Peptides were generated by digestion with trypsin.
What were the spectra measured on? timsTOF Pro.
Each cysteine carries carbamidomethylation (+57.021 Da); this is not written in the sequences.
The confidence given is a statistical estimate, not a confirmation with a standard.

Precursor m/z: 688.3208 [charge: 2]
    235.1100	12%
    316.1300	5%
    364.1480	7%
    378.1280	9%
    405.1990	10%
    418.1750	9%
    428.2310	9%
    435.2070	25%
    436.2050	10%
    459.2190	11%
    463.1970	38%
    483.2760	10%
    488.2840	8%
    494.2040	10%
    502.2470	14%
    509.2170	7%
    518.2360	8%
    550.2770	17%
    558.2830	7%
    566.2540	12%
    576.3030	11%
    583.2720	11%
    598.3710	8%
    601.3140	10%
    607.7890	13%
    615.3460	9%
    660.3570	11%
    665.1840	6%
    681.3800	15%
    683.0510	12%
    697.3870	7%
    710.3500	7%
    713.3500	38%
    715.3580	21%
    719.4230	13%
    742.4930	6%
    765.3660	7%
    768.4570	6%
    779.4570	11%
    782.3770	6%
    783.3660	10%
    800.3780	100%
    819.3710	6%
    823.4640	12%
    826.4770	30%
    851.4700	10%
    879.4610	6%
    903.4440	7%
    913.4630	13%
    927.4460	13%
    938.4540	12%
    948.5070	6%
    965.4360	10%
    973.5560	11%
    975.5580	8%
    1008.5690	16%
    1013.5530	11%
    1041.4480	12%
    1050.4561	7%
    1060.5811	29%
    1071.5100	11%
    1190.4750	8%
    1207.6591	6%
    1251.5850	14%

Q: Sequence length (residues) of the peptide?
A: 12 residues.

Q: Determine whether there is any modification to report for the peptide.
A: Yes. Present: cyclisation to pyroglutamate on the N-terminus.

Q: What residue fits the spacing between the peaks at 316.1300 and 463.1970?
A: Subtraction gives 147.0670, which matches the residue mass of phenylalanine (F) (147.0684).

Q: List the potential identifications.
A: [Gln->pyro-Glu]-QFGFLSPNPEEK [probable]

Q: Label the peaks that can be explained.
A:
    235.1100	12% ?
    316.1300	5% b3
    364.1480	7% ?
    378.1280	9% ?
    405.1990	10% y3
    418.1750	9% ?
    428.2310	9% ?
    435.2070	25% ?
    436.2050	10% ?
    459.2190	11% ?
    463.1970	38% b4
    483.2760	10% ?
    488.2840	8% ?
    494.2040	10% ?
    502.2470	14% y4
    509.2170	7% ?
    518.2360	8% ?
    550.2770	17% y10-H2O++
    558.2830	7% ?
    566.2540	12% ?
    576.3030	11% ?
    583.2720	11% ?
    598.3710	8% ?
    601.3140	10% ?
    607.7890	13% ?
    615.3460	9% ?
    660.3570	11% ?
    665.1840	6% ?
    681.3800	15% ?
    683.0510	12% ?
    697.3870	7% ?
    710.3500	7% ?
    713.3500	38% y6
    715.3580	21% ?
    719.4230	13% ?
    742.4930	6% ?
    765.3660	7% ?
    768.4570	6% ?
    779.4570	11% ?
    782.3770	6% y7-H2O
    783.3660	10% ?
    800.3780	100% y7
    819.3710	6% ?
    823.4640	12% ?
    826.4770	30% ?
    851.4700	10% ?
    879.4610	6% ?
    903.4440	7% ?
    913.4630	13% y8
    927.4460	13% ?
    938.4540	12% ?
    948.5070	6% ?
    965.4360	10% ?
    973.5560	11% ?
    975.5580	8% ?
    1008.5690	16% ?
    1013.5530	11% ?
    1041.4480	12% ?
    1050.4561	7% ?
    1060.5811	29% ?
    1071.5100	11% ?
    1190.4750	8% ?
    1207.6591	6% ?
    1251.5850	14% ?

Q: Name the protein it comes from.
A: Arginine--tRNA ligase (argS, A5FND6), residues 103 to 114.

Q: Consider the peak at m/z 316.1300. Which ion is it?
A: The signal at m/z 316.1300 is annotated b3: the first 3 residues (QFG), charge 1+.